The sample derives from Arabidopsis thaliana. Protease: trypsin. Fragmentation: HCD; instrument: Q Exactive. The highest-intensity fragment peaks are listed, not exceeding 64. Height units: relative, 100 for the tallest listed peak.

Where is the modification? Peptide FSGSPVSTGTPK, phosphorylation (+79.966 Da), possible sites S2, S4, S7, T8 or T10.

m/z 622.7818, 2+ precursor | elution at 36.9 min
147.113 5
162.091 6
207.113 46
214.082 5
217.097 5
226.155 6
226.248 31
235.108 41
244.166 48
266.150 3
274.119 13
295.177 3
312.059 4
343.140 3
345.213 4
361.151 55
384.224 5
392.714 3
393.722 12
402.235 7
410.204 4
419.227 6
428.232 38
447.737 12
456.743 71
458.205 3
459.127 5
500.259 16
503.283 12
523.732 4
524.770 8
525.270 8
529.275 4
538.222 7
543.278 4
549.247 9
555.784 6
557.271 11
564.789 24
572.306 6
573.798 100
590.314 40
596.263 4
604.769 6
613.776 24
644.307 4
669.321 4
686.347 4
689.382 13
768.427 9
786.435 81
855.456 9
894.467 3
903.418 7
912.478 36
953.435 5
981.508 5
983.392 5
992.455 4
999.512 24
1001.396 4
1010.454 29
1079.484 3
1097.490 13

ion(s): b2 at 235.108, y9 at 953.435 and y10 at 1010.454 | fits: S4 | does not fit: S2. When tested against y6 at 590.314, y7 at 689.382 and y8 at 786.435, the placement at S4 holds and the placement at S7 does not. On the basis of y6 at 590.314, y7 at 689.382 and y8 at 786.435, the site that fits is S4, not T8. The site is S4, that is, FSGS(+79.97)PVSTGTPK.

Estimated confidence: 0.99
Peak identities: 147.113 y1; 244.166 y2; 345.213 y3; 402.235 y4; 503.283 y5; 590.314 y6; 689.382 y7; 786.435 y8; 393.722 y8++; 953.435 y9; 1010.454 y10; 1097.490 y11; 549.247 y11++; 235.108 b2; 459.127 b4; 1001.396 b10; 226.155 y2-H2O; 384.224 y4-H2O; 572.306 y6-H2O; 768.427 y8-H2O; 855.456 y9-H3PO4; 428.232 y9-H3PO4++; 912.478 y10-H3PO4; 456.743 y10-H3PO4++; 999.512 y11-H3PO4; 1079.484 y11-H2O; 500.259 y11-H3PO4++; 217.097 b2-H2O; 274.119 b3-H2O; 361.151 b4-H3PO4; 458.205 b5-H3PO4; 557.271 b6-H3PO4; 644.307 b7-H3PO4; 903.418 b10-H3PO4; 983.392 b10-H2O; 207.113 a2; 573.798 precursor-H3PO4++; 613.776 precursor-H2O++; 312.059 int. SGS(+79.97); 543.278 int. PVSTGT